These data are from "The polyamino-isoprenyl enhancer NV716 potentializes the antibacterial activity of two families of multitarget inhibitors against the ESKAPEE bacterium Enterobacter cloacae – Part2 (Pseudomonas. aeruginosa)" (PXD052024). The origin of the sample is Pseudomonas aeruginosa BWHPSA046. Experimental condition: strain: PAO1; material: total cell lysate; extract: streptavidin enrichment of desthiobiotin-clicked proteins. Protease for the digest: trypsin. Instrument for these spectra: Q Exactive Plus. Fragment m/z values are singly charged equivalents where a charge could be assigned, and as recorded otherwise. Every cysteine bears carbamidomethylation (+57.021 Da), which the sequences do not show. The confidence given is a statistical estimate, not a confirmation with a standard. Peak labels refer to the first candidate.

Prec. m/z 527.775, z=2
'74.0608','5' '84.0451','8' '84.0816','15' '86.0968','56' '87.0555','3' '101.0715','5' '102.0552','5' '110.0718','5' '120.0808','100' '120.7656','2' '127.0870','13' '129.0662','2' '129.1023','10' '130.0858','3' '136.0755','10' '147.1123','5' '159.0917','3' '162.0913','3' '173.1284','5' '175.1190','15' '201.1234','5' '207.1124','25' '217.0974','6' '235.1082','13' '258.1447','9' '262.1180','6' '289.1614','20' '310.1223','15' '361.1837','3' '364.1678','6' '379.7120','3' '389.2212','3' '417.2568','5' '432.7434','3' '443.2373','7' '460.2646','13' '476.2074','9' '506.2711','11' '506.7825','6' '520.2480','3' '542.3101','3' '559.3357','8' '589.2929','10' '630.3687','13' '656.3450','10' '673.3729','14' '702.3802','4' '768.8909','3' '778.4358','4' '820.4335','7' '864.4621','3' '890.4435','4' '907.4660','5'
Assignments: [(175.1190, "y1 +R"), (289.1614, "y3 +GG"), (460.2646, "y4 +K(carb)"), (559.3357, "y5 +V"), (673.3729, "y6 +N"), (820.4335, "y7 +F"), (907.4660, "y8 +S"), (235.1082, "b2 +FS"), (443.2373, "y4-NH3"), (542.3101, "y5-NH3"), (656.3450, "y6-NH3"), (890.4435, "y8-NH3"), (217.0974, "b2-H2O"), (364.1678, "b3-H2O"), (207.1124, "a2"), (262.1180, "int(FN)"), (361.1837, "int(FNV)"), (87.0555, "Imm-N"), (120.0808, "Imm-F")]
Sequences that fit:
#1 FSFNVK(carb)GGR	90%
PTMs: carbamylation on K6 | Chemical formula: C47H71N15O13 | Calculated monoisotopic mass: 1053.5356 Da | Intensity explained: 50% | Cleavages seen: 7 of 8 | Protein match: UvrABC system protein A (uvrA, Q9HWG0) | Taxon: Pseudomonas aeruginosa | Stretches of unproven order: none